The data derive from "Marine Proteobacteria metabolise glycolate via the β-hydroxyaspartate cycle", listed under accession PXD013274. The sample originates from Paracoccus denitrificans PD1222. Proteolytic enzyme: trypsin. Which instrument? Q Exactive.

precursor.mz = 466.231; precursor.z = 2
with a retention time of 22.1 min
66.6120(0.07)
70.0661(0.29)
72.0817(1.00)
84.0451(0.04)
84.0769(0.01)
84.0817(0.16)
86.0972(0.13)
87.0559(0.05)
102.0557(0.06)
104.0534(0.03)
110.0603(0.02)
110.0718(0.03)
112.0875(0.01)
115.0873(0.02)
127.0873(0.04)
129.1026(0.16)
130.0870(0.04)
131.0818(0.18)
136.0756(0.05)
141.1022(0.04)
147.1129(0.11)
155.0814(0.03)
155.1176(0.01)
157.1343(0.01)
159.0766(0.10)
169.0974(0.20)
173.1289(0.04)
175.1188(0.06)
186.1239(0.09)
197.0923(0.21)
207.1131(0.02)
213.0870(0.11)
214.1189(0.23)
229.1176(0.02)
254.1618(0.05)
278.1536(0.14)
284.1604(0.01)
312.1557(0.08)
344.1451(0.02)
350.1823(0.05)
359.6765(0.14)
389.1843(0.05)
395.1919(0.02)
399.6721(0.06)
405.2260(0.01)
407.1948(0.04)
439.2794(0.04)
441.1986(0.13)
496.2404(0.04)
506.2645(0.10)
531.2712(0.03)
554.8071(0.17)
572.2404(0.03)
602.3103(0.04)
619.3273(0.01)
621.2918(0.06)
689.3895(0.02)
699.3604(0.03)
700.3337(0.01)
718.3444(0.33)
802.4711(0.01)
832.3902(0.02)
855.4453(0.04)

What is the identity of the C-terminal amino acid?
K = lysine.

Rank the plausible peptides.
{"VNPDVEMK": 0.99}

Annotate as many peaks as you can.
147.1129: y1
278.1536: y2
407.1948: y3
506.2645: y4
621.2918: y5
718.3444: y6
359.6765: y6 2+
832.3902: y7
214.1189: b2
129.1026: y1-H2O
130.0870: y1-NH3
389.1843: y3-H2O
700.3337: y6-H2O
197.0923: b2-NH3
186.1239: a2
213.0870: internal-PD
229.1176: internal-VE
312.1557: internal-PDV
344.1451: internal-DVE
441.1986: internal-PDVE
572.2404: internal-PDVEM
70.0661: immonium P
72.0817: immonium V
84.0451: immonium E-H2O
84.0817: immonium K-NH3
87.0559: immonium N
102.0557: immonium E
104.0534: immonium M

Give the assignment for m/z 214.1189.
The m/z 214.1189 peak is b2, meaning the first 2 residues (VN), charge 1+.

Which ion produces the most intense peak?
Identity of m/z 72.0817: immonium V - the immonium ion of valine.